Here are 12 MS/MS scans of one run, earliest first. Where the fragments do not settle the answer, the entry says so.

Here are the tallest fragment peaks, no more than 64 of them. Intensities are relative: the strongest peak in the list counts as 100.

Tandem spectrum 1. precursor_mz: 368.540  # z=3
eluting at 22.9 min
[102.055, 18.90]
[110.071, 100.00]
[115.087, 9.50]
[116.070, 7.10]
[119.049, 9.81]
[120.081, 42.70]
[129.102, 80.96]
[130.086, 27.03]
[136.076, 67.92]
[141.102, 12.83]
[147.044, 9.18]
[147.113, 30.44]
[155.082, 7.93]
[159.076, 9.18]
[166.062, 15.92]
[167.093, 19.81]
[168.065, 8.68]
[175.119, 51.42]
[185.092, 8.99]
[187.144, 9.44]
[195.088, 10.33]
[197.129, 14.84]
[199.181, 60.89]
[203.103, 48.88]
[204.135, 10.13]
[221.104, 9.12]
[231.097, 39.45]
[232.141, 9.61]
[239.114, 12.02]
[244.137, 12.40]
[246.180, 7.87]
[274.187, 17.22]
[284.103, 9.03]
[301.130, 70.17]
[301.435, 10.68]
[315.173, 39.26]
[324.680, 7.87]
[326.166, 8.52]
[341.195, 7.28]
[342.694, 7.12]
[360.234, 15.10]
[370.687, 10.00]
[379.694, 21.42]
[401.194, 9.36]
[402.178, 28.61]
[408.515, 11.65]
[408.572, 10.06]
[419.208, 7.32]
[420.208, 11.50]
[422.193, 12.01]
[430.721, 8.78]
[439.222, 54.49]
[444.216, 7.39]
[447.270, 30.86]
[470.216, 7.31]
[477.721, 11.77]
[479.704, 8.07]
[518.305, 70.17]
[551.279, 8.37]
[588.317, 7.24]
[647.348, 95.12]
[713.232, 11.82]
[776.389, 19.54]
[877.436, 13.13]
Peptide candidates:
- LITEEASK[Carbamidomethyl]R: leaning
Peak assignments: 102.06 is imm E | 175.12 is y1+ | 199.18 is a2+ | 315.17 is y5-H2O++ | 360.23 is y2+ | 379.69 is y6-H2O++ | 439.22 is y7++ | 447.27 is y3+ | 518.31 is y4+ | 647.35 is y5+ | 776.39 is y6+ | 877.44 is y7+

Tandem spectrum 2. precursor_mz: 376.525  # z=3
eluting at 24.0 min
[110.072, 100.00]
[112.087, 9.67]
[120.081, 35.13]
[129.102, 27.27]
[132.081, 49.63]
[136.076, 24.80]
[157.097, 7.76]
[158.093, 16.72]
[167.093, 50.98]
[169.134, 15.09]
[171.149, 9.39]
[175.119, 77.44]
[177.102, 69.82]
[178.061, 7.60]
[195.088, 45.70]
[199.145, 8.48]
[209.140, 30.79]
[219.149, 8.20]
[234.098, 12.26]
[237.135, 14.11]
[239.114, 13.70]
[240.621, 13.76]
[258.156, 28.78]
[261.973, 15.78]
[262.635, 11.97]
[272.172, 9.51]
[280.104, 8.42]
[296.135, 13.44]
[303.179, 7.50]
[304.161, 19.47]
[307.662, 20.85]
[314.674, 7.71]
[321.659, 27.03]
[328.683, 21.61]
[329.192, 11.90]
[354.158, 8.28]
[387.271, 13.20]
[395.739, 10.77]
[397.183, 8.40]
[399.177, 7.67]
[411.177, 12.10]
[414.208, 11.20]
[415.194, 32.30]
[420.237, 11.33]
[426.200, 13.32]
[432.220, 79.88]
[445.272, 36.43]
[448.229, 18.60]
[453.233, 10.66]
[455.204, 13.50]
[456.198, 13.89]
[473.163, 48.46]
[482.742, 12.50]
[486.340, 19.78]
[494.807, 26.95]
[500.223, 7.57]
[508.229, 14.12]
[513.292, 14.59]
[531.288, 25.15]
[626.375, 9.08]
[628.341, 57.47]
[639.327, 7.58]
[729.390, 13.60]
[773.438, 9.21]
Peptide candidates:
- [Carbamidomethyl]-FGHTPVQER: tentative
- FGH[Carbamidomethyl]TPVQER: doubtful
Peak assignments (top candidate): 110.07 is imm H | 112.09 is imm R-NH3 | 120.08 is imm F | 158.09 is y1-NH3+ | 167.09 is GH-CO internal | 175.12 is y1+ | 177.10 is a1+ | 195.09 is GH internal | 239.11 is HT internal | 296.14 is GHT internal | 304.16 is y2+ | 314.67 is y5++ | 399.18 is b3+ | 414.21 is y3-H2O+ | 415.19 is y3-NH3+ | 432.22 is y3+ | 453.23 is y8-H2O++ | 500.22 is b4+ | 531.29 is y4+ | 628.34 is y5+ | 729.39 is y6+

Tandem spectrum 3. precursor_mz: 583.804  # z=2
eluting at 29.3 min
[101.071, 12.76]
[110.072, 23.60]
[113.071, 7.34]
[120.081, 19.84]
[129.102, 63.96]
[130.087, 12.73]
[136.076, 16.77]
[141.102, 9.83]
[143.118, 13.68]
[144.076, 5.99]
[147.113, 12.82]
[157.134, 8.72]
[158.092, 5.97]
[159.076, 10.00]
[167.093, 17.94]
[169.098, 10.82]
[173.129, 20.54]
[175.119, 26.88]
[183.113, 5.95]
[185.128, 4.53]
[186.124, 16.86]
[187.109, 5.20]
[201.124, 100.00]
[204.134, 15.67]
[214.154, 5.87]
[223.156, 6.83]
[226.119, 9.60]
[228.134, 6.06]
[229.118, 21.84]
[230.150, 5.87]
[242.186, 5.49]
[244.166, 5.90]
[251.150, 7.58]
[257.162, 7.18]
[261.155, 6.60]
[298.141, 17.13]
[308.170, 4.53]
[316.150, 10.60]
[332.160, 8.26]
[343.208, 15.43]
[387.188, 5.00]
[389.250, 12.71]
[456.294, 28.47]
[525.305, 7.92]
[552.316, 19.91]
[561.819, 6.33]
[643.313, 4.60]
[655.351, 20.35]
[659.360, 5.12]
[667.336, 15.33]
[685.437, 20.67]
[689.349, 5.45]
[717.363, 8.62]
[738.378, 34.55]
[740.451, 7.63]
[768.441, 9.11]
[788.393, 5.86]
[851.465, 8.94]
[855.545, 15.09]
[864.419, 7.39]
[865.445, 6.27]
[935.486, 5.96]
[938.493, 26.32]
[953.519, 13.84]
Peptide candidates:
- DISLADYK[Carbamidomethyl]GK: leaning
Peak assignments: 129.10 is y1-H2O+ | 130.09 is y1-NH3+ | 136.08 is imm Y | 147.11 is y1+ | 186.12 is y2-H2O+ | 187.11 is y2-NH3+ | 201.12 is a2+ | 204.13 is y2+ | 229.12 is b2+ | 298.14 is b3-H2O+ | 316.15 is b3+ | 387.19 is SLAD internal | 389.25 is y3+ | 552.32 is y4+ | 667.34 is y5+ | 738.38 is y6+ | 851.47 is y7+ | 938.49 is y8+

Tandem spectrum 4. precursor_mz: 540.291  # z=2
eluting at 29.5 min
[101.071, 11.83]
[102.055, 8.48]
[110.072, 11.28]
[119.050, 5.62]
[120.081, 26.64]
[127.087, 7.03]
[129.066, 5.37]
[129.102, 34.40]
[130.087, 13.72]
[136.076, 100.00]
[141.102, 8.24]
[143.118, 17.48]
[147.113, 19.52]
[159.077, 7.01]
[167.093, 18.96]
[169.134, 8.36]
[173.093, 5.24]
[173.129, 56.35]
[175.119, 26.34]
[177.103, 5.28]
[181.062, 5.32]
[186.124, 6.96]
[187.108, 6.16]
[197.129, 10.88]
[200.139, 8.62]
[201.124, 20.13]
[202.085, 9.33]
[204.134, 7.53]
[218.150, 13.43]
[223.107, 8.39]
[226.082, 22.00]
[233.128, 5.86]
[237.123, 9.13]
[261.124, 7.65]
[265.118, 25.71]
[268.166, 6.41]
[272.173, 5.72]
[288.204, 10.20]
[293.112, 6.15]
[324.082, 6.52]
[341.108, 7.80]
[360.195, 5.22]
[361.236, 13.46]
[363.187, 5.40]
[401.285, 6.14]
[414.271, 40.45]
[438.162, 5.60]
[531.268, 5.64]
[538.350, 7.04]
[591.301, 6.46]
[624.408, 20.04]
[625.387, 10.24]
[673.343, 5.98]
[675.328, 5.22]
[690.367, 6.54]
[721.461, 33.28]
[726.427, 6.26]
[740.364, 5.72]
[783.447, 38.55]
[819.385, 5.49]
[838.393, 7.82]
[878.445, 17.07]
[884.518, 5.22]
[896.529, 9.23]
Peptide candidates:
- ENDPPIPVAK: fairly confident
PTMs: none
Chemical formula: C48H78N12O16
Peak assignments: 102.06 is a1+ | 129.10 is y1-H2O+ | 130.09 is y1-NH3+ | 147.11 is y1+ | 200.14 is y2-H2O+ | 201.12 is y2-NH3+ | 218.15 is y2+ | 226.08 is b2-H2O+ | 268.17 is PVA internal | 341.11 is b3-H2O+ | 361.24 is y7++ | 414.27 is y4+ | 438.16 is b4-H2O+ | 624.41 is y6+ | 721.46 is y7+

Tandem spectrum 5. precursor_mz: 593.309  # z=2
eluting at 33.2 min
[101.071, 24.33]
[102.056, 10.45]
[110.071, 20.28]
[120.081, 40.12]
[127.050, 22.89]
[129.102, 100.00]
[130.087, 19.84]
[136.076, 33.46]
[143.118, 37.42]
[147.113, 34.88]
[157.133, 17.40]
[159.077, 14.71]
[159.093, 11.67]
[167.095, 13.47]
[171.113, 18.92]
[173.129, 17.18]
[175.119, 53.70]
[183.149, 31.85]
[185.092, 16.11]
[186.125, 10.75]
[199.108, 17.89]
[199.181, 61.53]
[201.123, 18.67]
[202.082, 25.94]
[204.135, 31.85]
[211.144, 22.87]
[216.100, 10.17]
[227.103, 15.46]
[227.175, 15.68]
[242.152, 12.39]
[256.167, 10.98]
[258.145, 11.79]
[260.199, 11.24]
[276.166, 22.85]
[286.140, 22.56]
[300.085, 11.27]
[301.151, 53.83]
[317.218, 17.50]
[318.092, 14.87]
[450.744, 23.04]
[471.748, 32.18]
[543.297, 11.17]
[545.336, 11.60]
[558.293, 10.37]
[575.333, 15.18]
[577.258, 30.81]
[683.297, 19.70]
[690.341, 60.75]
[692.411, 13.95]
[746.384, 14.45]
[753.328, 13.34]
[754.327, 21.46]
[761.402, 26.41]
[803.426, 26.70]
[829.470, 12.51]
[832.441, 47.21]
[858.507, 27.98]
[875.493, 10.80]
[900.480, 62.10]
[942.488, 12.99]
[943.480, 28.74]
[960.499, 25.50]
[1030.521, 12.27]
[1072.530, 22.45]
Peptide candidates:
- IGDPLLED[Carbamidomethyl]TR: tentative
- IGDPLLE[Carbamidomethyl]DTR: doubtful
Peak assignments (top candidate): 102.06 is imm E | 143.12 is a2+ | 171.11 is b2+ | 175.12 is y1+ | 258.15 is a3+ | 276.17 is y2+ | 286.14 is b3+ | 450.74 is y7++ | 577.26 is y4+ | 690.34 is y5+ | 803.43 is y6+ | 900.48 is y7+ | 1072.53 is y9+

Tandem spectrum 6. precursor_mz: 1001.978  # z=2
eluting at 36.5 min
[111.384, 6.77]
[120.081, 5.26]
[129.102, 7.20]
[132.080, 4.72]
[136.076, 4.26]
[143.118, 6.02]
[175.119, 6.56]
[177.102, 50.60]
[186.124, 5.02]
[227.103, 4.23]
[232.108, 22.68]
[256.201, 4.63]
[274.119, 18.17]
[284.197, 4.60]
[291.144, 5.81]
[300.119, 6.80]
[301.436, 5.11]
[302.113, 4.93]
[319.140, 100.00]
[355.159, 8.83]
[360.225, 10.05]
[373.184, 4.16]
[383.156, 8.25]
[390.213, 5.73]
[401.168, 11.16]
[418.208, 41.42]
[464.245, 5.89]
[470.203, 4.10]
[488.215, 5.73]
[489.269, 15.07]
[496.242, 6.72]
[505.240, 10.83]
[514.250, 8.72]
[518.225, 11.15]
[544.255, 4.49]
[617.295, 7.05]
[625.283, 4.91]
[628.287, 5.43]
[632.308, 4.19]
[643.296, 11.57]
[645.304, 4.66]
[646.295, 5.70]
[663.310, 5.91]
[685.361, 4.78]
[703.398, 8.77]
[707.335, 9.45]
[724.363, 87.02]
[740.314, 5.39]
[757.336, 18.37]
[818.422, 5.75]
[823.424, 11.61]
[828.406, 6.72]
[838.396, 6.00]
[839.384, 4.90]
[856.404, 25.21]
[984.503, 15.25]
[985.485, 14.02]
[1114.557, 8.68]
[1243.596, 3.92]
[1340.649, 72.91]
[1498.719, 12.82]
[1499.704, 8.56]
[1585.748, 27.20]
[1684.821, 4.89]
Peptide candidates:
- [Carbamidomethyl]-FNVSGTPEQYVPYSTTR: leaning
Peak assignments: 120.08 is imm F | 136.08 is imm Y | 175.12 is y1+ | 177.10 is a1+ | 227.10 is PE internal | 291.14 is a2+ | 302.11 is b2-NH3+ | 319.14 is b2+ | 355.16 is PEQ internal | 390.21 is a3+ | 418.21 is b3+ | 464.25 is y4+ | 488.22 is b4-NH3+ | 505.24 is b4+ | 518.23 is PEQY internal | 544.26 is b5-H2O+ | 617.30 is PEQYV internal | 645.30 is b6-H2O+ | 663.31 is b6+ | 707.34 is y6-NH3+ | 724.36 is y6+ | 823.42 is y7+ | 1114.56 is y9+ | 1243.60 is y10+ | 1340.65 is y11+ | 1498.72 is y13+ | 1585.75 is y14+ | 1684.82 is y15+

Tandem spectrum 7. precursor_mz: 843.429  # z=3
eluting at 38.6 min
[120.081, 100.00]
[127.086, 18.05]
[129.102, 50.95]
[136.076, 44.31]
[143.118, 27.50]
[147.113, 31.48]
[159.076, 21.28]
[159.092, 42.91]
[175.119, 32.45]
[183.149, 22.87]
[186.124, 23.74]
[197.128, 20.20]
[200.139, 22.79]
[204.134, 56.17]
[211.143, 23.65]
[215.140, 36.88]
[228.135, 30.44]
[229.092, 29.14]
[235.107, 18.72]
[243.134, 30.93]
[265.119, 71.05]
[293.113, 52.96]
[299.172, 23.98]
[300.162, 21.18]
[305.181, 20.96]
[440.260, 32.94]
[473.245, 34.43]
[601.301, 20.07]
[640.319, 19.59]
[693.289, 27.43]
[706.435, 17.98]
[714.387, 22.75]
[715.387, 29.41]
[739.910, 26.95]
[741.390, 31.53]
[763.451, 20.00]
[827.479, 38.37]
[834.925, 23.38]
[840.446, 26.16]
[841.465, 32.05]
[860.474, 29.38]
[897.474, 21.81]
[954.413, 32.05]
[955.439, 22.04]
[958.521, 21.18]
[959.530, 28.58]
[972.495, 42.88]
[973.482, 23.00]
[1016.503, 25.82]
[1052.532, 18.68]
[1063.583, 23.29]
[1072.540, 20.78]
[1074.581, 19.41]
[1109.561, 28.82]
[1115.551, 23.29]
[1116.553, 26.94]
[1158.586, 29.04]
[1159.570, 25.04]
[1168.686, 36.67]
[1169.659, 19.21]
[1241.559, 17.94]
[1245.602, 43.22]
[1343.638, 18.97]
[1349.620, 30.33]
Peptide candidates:
- GGNVGINSFGFGGSN[Deamidated]VHVILQPNSR: tentative
- GGNVGIN[Deamidated]SFGFGGSNVHVILQPNSR: doubtful
- GGNVGINSFGFGGSNVHVILQPNSR as its M+1 isotope: doubtful
Peak assignments (top candidate): 120.08 is imm F | 175.12 is y1+ | 229.09 is b3+ | 473.25 is y4+ | 601.30 is y5+ | 714.39 is y6+ | 827.48 is y7+ | 1063.58 is y9+ | 1072.54 is y20++

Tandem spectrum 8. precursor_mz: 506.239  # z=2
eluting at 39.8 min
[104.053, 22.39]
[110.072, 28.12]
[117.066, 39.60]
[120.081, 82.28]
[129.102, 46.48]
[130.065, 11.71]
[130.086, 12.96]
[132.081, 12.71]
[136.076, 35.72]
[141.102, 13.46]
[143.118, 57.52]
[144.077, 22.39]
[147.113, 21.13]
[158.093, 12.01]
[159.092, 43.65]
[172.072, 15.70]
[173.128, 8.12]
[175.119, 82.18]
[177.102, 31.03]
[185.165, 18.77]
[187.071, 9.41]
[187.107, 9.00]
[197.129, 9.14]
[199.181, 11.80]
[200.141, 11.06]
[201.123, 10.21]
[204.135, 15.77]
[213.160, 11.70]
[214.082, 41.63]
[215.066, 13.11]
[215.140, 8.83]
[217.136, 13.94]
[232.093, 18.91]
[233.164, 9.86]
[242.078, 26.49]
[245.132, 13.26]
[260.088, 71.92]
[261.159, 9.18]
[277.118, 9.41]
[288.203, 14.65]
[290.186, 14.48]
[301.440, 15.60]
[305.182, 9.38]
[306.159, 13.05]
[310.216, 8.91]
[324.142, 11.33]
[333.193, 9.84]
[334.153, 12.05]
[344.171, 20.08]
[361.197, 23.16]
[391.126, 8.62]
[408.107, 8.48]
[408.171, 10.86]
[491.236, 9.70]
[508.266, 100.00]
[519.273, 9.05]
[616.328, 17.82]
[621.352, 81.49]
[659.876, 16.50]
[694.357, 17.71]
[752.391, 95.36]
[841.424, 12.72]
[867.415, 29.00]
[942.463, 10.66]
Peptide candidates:
- [Carbamidomethyl]-SDMIFWR: fairly confident
PTMs: carbamidomethylation on the N-terminus
Chemical formula: C46H66N12O12S
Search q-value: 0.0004
Source protein: Uncharacterized protein (LOC102148236, A0A9L0RG39)
Peak assignments: 104.05 is imm M | 117.07 is a1+ | 120.08 is imm F | 158.09 is y1-NH3+ | 159.09 is imm W | 175.12 is y1+ | 217.14 is MI-CO internal | 232.09 is a2+ | 233.16 is IF-CO internal | 242.08 is b2-H2O+ | 245.13 is MI internal | 260.09 is b2+ | 261.16 is IF internal | 306.16 is FW-CO internal | 334.15 is FW internal | 344.17 is y2-NH3+ | 361.20 is y2+ | 391.13 is b3+ | 491.24 is y3-NH3+ | 508.27 is y3+ | 621.35 is y4+ | 752.39 is y5+ | 867.42 is y6+

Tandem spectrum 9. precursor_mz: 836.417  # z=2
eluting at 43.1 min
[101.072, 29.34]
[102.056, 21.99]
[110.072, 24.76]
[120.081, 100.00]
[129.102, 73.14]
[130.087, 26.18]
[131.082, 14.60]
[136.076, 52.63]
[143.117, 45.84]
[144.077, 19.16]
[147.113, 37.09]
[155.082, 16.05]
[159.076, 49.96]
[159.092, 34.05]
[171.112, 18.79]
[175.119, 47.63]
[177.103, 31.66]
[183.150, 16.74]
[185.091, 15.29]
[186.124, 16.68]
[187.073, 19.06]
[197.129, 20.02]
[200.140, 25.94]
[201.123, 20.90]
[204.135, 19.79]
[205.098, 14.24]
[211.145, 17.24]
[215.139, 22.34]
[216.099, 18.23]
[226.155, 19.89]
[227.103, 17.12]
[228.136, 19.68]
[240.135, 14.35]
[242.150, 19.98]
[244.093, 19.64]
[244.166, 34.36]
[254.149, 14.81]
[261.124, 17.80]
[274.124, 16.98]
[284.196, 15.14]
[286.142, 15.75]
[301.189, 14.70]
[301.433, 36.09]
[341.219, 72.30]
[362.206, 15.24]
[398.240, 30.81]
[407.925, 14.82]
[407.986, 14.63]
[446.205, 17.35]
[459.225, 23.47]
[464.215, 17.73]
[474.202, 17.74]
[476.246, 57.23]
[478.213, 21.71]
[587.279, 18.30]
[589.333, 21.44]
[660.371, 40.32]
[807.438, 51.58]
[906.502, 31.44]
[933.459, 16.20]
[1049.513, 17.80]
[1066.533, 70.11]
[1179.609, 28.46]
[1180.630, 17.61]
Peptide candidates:
- TGEGFLC[Carbamidomethyl]VFAINNTK as its M+1 isotope: leaning
- TGQ[Deamidated]GFLC[Carbamidomethyl]VFAINNTK as its M+1 isotope: doubtful
Peak assignments (top candidate): 102.06 is imm E | 120.08 is imm F | 129.10 is y1-H2O+ | 130.09 is y1-NH3+ | 131.08 is a2+ | 147.11 is y1+ | 159.08 is b2+ | 244.09 is GEG internal | 362.21 is y3+ | 459.23 is y4-NH3+ | 474.20 is b5-H2O+ | 476.25 is y4+ | 478.21 is GFLC[Carbamidomethyl] internal | 587.28 is b6-H2O+ | 589.33 is y5+ | 660.37 is y6+ | 807.44 is y7+ | 906.50 is y8+ | 1049.51 is y9-NH3+ | 1066.53 is y9+ | 1179.61 is y10+

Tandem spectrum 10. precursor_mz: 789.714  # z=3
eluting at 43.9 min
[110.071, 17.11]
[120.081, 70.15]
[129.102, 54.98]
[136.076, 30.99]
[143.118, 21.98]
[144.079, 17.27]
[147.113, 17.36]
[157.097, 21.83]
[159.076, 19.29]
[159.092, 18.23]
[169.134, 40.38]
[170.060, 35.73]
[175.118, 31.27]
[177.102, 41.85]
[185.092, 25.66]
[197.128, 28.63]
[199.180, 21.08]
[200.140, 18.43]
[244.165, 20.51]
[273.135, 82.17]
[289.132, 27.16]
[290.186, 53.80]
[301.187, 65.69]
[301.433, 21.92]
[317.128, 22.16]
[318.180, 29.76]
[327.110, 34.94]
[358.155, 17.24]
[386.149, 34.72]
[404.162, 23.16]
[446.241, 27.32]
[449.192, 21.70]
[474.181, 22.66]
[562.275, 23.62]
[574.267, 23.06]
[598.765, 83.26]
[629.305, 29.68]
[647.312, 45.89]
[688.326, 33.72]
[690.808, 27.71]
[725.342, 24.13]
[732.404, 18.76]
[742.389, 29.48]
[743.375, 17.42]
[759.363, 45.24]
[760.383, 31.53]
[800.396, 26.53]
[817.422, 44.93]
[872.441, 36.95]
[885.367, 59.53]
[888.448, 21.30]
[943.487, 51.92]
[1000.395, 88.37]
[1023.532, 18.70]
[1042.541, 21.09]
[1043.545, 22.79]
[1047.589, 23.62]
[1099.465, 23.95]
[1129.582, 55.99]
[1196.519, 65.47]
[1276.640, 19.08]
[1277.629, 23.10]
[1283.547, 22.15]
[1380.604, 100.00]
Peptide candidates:
- [Carbamidomethyl]-FLQNSLGAVPSPVDC[Carbamidomethyl]YLC[Carbamidomethyl]NR: leaning
Peak assignments: 120.08 is imm F | 136.08 is imm Y | 157.10 is PS-CO internal | 169.13 is VP-CO internal | 175.12 is y1+ | 177.10 is a1+ | 185.09 is PS internal | 197.13 is VP internal | 290.19 is a2+ | 318.18 is b2+ | 446.24 is b3+ | 449.19 is y3+ | 562.28 is y4+ | 598.77 is y9++ | 629.31 is b5-H2O+ | 647.31 is b5+ | 690.81 is y11++ | 725.34 is y5+ | 742.39 is b6-H2O+ | 743.38 is b6-NH3+ | 800.40 is b7-NH3+ | 817.42 is b7+ | 885.37 is y6+ | 888.45 is b8+ | 1000.40 is y7+ | 1099.47 is y8+ | 1196.52 is y9+ | 1283.55 is y10+ | 1380.60 is y11+

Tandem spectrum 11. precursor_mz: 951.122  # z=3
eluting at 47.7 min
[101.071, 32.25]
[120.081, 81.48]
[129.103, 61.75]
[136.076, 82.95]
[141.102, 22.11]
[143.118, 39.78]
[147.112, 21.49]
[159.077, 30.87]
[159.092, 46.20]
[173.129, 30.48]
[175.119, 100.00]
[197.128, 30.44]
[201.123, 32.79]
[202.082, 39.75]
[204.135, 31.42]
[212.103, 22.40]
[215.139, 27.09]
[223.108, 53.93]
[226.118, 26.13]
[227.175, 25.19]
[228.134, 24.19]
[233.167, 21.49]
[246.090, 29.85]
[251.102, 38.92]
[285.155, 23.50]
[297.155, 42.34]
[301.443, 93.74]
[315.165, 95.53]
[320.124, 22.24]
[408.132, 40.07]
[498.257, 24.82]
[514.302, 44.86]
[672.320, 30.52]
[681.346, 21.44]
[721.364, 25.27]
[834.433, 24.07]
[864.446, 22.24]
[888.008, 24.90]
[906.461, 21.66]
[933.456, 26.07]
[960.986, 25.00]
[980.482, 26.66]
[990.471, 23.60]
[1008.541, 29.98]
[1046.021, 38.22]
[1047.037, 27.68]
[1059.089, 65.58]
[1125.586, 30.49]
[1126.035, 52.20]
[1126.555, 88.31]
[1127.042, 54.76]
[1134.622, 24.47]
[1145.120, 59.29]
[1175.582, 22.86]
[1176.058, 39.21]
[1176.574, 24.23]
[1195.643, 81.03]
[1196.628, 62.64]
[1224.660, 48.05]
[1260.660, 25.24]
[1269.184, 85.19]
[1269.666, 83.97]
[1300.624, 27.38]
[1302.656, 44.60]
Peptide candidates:
- SYSYVC[Carbamidomethyl]GISSRDEPDWESLIFLAR as its M+1 isotope: fairly confident
PTMs: carbamidomethylation on C6
Chemical formula: C127H188N32O41S
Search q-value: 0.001
Source protein: GMP synthase (glutamine-hydrolyzing) (GMPS, A0A9L0S3X9)
Peak assignments: 120.08 is imm F | 136.08 is imm Y | 159.09 is imm W | 175.12 is y1+ | 223.11 is a2+ | 251.10 is b2+ | 320.12 is b3-H2O+ | 960.99 is y16++ | 1046.02 is y18++ | 1126.04 is y19++ | 1134.62 is y9+ | 1175.58 is y20++ | 1300.62 is y22++

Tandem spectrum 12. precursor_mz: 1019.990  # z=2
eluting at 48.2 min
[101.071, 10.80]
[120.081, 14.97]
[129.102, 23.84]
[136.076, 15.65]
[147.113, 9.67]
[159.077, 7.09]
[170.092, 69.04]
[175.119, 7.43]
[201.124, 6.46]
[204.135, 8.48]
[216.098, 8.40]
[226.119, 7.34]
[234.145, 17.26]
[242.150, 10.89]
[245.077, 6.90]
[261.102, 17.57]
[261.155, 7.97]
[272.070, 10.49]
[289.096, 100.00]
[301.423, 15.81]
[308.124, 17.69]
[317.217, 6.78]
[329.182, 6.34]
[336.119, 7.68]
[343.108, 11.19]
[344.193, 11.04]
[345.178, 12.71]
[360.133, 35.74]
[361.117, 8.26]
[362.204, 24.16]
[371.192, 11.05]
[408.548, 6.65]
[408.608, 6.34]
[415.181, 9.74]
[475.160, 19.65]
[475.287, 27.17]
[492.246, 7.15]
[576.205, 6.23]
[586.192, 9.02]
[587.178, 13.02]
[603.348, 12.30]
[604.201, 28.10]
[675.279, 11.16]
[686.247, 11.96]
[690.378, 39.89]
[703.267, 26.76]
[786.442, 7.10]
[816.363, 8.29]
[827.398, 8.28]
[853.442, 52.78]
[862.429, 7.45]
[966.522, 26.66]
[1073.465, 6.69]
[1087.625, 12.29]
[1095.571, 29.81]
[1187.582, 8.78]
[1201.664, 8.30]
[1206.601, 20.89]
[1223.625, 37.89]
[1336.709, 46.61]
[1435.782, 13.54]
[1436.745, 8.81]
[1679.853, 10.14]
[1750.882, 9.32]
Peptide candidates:
- [Carbamyl]-NMADEVIQEIYSQIQSK: doubtful
Peak assignments: 101.07 is imm Q | 129.10 is y1-H2O+ | 136.08 is imm Y | 147.11 is y1+ | 216.10 is SQ internal | 234.15 is y2+ | 242.15 is IQ internal | 245.08 is DE internal | 261.10 is a2+ | 272.07 is b2-NH3+ | 289.10 is b2+ | 329.18 is SQI internal | 343.11 is b3-NH3+ | 344.19 is y3-H2O+ | 345.18 is y3-NH3+ | 360.13 is b3+ | 362.20 is y3+ | 371.19 is IQE internal | 415.18 is ADEV internal | 475.16 is b4+ | 475.29 is y4+ | 492.25 is IYSQ internal | 576.21 is a5+ | 586.19 is b5-H2O+ | 587.18 is b5-NH3+ | 603.35 is y5+ | 604.20 is b5+ | 675.28 is a6+ | 686.25 is b6-NH3+ | 690.38 is y6+ | 703.27 is b6+ | 816.36 is b7+ | 853.44 is y7+ | 966.52 is y8+ | 1073.47 is b9+ | 1095.57 is y9+ | 1206.60 is y10-NH3+ | 1223.63 is y10+ | 1336.71 is y11+ | 1435.78 is y12+ | 1679.85 is y14+ | 1750.88 is y15+

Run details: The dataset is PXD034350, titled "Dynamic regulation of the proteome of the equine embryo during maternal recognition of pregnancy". The sample originates from Equus caballus. Embryo samples concentrated on 10K Amicon filters, short SDS-PAGE, in-gel reduction, alkylation, LysC and trypsin digestion; nano-LC on a 50 cm C18 EasySpray column coupled to a Q Exactive HF-X, data-dependent acquisition, MaxQuant analysis. Experimental condition: material: embryo (conceptus). Proteins were cut into peptides with trypsin. The spectra were recorded with HCD fragmentation.